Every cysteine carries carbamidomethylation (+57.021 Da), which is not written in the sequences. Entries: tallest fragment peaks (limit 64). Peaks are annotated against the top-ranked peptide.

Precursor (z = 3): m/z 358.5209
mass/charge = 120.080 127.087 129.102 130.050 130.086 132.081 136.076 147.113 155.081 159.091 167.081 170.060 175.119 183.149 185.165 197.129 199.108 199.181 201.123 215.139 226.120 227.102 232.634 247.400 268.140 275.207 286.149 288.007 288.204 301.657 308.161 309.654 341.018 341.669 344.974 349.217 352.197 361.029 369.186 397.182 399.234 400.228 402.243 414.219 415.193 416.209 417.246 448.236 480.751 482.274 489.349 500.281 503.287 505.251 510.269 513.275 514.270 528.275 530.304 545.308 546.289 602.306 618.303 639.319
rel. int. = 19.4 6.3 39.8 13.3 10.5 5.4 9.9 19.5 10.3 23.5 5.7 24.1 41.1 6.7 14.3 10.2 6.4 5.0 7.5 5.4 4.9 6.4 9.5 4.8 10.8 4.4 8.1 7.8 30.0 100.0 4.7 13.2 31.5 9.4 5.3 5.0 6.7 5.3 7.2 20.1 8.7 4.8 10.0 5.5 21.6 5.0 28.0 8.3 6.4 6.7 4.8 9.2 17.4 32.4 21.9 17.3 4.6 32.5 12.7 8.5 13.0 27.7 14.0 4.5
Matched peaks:
| m/z | ion |
|---|---|
| 175.119 | y1 |
| 528.275 | b4 |
| 288.204 | y2 |
| 417.246 | y3 |
| 510.269 | b4-H2O |
| 415.193 | b3 |
| 397.182 | b3-H2O |
| 546.289 | y4 |
| 268.140 | b2-H2O |
| 500.281 | a4 |
| 399.234 | y3-H2O |
| 286.149 | b2 |
Possible identities:
- ERELEEIR (probable, 85%)
Mods: none; Elemental formula: C44H76N14O17; Theoretical neutral mass: 1072.5513 Da; Precursor mass error: -9.7 ppm; Share of listed intensity explained: 27%; Backbone bonds with an ion: 6 of 7; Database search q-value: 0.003; Precursor neutral mass: 1072.541 Da

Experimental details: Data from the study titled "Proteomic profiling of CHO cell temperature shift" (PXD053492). Sample from Cricetulus griseus. Enzyme: trypsin. How were the spectra acquired? On Orbitrap Eclipse, using HCD.